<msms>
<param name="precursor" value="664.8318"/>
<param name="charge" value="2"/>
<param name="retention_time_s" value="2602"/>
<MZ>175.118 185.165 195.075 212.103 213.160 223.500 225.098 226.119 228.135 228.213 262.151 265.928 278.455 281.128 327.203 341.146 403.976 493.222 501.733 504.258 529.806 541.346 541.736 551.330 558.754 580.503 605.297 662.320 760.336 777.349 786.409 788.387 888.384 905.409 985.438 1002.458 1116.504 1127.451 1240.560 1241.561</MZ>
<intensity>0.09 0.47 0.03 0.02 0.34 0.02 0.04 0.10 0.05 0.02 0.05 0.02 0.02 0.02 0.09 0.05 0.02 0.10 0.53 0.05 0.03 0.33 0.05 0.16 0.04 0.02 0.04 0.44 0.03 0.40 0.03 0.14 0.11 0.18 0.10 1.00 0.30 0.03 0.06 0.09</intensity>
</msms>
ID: VINPQDGTNQSR
Reliability: very high
Could also be: none found
PTMs: none; Chemical formula: C53H89N19O21; Explained intensity: 79%; Observed mass: 1327.649 Da
Peaks accounted for: y1 = 175.12; a2 = 185.17; NP internal = 212.10; b2 = 213.16; PQ internal = 226.12; IN internal = 228.14; y2 = 262.15; b3 = 327.20; PQD internal = 341.15; y9-NH3++ = 493.22; y9++ = 501.73; y10++ = 558.75; y5 = 605.30; y6 = 662.32; y7 = 777.35; y8-NH3 = 888.38; y8 = 905.41; y9-NH3 = 985.44; y9 = 1002.46; y10 = 1116.50

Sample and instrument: Recorded for this sample: organism: Bdellovibrio bacteriovorus; material: cells; extract: whole cell extract; method: Q Exactive, HCD, 120 min gradient. Proteins were proteolysed with trypsin. The fragments were produced by HCD.